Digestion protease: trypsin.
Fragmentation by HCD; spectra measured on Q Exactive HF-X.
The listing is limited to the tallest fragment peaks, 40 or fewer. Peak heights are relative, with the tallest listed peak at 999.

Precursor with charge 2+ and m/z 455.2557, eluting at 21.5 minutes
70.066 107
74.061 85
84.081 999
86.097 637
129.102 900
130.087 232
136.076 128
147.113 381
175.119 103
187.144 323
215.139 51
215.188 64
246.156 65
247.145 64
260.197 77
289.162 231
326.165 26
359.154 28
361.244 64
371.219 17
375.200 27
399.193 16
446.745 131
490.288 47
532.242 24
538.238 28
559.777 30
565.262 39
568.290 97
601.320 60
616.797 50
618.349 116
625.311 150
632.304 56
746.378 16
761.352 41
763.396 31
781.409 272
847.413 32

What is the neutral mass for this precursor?
In daltons, 908.497, from (m/z − 1.00728) × 2.

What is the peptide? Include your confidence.
KYQETLK
How sure: 0.99

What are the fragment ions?
147.11 -> y1; 260.20 -> y2; 361.24 -> y3; 490.29 -> y4; 618.35 -> y5; 781.41 -> y6; 763.40 -> b6; 129.10 -> y1-H2O; 130.09 -> y1-NH3; 601.32 -> y5-NH3; 532.24 -> b4-NH3; 632.30 -> b5-H2O; 746.38 -> b6-NH3; 446.75 -> p-NH3 2+; 359.15 -> internal QET; 74.06 -> Imm-T; 84.08 -> Imm-K-NH3; 86.10 -> Imm-L/I; 136.08 -> Imm-Y

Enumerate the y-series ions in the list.
y1, y2, y3, y4, y5 and y6.